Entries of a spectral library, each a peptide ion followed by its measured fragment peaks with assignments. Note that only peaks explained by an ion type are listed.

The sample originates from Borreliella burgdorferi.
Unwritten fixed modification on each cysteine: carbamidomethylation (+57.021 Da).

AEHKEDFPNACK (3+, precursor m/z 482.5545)
102.055 <0.13> imm E
110.071 <0.29> imm H
120.081 <0.27> imm F
129.102 <1.00> y1-H2O
130.086 <0.19> y1-NH3
147.113 <0.21> y1
173.092 <0.23> a2
295.142 <0.39> y5²⁺
307.144 <0.22> y2
355.659 <0.12> b6²⁺
378.181 <0.14> y3
492.224 <0.30> y4
510.232 <0.11> int(HKED)
589.277 <0.71> y5
623.288 <0.12> y10²⁺
710.311 <0.18> b6
857.384 <0.13> b7
Confidence in the match: 99%